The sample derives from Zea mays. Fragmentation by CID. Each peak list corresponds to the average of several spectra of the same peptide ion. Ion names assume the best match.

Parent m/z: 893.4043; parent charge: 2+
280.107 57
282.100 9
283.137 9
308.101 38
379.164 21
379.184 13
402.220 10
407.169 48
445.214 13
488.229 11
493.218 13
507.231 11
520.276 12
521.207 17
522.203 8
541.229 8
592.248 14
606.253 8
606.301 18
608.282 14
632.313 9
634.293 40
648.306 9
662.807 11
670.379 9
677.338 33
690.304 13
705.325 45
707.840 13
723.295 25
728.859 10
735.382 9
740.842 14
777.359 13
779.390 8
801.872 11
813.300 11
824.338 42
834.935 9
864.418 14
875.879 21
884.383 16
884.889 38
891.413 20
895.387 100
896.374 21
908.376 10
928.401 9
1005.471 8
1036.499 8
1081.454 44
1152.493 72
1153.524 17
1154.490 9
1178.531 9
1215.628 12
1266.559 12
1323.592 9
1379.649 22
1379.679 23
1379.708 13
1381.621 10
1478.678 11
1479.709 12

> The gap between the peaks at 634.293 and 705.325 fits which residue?
The step is 71.032; alanine (A) has residue mass 71.037 and matches it.

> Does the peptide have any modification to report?
Yes, the peptide carries carbamidomethylation on C1.

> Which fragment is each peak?
280.107 [a_2]; 308.101 [b_2]; 379.184 [a_3]; 407.169 [b_3]; 493.218 [a_5]; 521.207 [b_5]; 522.203 [b_5 isotope]; 541.229 [y_9^2]; 606.301 [a_6]; 608.282 [y_5]; 634.293 [b_6]; 677.338 [a_7]; 690.304 [y_13^2]; 705.325 [b_7]; 723.295 [y_6]; 824.338 [y_7]; 884.383 [precursor-H2O^2]; 884.889 [precursor-NH3^2]; 891.413 [b_8]; 895.387 [y_8]; 1081.454 [y_9]; 1152.493 [y_10]; 1178.531 [b_11]; 1478.678 [y_14]

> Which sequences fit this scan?
C[Carbamidomethyl]FVGGLAWATDDHSLH (almost certain)

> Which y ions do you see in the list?
y5, y6, y7, y8, y9, y10, y13 and y14.